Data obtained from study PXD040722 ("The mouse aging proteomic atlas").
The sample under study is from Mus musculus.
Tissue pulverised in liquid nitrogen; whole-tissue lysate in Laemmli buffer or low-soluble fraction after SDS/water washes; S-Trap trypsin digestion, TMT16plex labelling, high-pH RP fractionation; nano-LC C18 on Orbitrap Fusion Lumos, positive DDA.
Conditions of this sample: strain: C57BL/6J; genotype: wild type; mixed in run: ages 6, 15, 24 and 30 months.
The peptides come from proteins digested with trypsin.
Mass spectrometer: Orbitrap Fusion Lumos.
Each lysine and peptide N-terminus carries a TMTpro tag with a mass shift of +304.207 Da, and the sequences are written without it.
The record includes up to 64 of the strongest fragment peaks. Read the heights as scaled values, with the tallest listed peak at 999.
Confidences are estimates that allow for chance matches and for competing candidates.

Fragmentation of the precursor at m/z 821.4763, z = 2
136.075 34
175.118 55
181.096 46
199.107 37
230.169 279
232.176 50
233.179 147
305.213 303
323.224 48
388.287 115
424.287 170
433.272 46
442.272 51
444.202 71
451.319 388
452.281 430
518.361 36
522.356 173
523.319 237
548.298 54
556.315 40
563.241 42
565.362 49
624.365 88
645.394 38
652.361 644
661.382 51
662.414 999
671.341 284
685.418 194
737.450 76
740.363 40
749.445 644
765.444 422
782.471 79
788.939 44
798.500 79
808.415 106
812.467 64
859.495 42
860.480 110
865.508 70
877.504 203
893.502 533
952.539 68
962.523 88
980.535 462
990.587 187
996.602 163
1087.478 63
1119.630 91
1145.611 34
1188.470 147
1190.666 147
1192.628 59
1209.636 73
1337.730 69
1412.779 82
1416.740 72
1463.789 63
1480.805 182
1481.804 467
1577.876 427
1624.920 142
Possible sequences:
1. FAELQSPNK (secure, 99%)
Modifications: only the fixed ones; Elemental formula: C62[13C]14H122N14[15N]4O21; Precursor mass error: -0.2 ppm; Intensity explained: 60%; Bonds covered: 8 of 8; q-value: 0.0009; Organism: Mus musculus
Peaks accounted for: 662.414 is y3 | 749.445 is y4 | 652.361 is b3 | 893.502 is b5 | 980.535 is b6 | 452.281 is b1 | 765.444 is b4 | 451.319 is y1 | 305.213 is whole tag | 523.319 is b2 | 877.504 is y5 | 990.587 is y6 | 424.287 is a1 | 1190.666 is y8 | 860.480 is y5-NH3 | 1119.630 is y7 | 624.365 is a3 | 962.523 is b6-H2O | 737.450 is a4 | 865.508 is a5 | 952.539 is a6 | 812.467 is precursor-H2O++ | 565.362 is y2 | 859.495 is y5-H2O